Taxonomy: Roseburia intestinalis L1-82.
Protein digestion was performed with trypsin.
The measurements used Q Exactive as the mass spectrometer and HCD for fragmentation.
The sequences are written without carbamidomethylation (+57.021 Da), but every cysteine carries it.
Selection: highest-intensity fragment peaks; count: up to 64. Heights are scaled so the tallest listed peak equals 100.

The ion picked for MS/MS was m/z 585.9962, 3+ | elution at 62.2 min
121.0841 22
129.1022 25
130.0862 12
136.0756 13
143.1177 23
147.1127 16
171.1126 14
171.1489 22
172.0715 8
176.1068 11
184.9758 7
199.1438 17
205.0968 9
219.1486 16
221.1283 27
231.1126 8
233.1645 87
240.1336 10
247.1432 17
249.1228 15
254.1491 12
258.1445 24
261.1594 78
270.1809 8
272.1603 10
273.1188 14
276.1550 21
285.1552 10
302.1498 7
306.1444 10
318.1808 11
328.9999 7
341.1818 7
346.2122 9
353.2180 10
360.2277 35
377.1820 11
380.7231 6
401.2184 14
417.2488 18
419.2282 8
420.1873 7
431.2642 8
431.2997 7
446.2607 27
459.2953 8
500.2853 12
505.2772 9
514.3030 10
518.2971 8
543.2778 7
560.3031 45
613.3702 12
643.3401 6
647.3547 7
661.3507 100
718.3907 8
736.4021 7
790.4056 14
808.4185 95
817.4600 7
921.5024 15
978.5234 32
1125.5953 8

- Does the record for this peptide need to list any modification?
  None.

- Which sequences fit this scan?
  {"IFVVATFGLFTNGLEK": "99%"}

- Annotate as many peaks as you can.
  y1-H2O 129.10 | y1-NH3 130.09 | int. VA-CO 143.12 | y1 147.11 | int. VA 171.11 | int. VV-CO 171.15 | int. NG 172.07 | int. VV 199.14 | int. FG 205.10 | int. FV-CO 219.15 | int. TF-CO 221.13 | int. TF-H2O 231.11 | a2 233.16 | int. FV 247.14 | int. TF 249.12 | int. VAT-H2O 254.15 | y2-H2O 258.14 | b2 261.16 | int. VVA 270.18 | int. VAT 272.16 | int. TNG 273.12 | y2 276.16 | int. NGL 285.16 | int. TFG 306.14 | int. FGL 318.18 | int. FVV 346.21 | b3 360.23 | int. ATFG 377.18 | int. FVVA 417.25 | int. VATF 419.23 | int. FTNG 420.19 | a4 431.30 | y4 446.26 | b4 459.30 | y5-NH3 543.28 | y5 560.30 | b6-H2O 613.37 | y6-H2O 643.34 | y6 661.35 | y7-H2O 790.41 | y7 808.42 | b8-H2O 817.46 | y8 921.50 | y9 978.52 | y10 1125.60

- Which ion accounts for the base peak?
  The ion y6 gives the peak at m/z 661.3507; it corresponds to the last 6 residues (TNGLEK), charge 1+.

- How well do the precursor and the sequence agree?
  m/z (calc) = 585.9942; error = +3.4 ppm.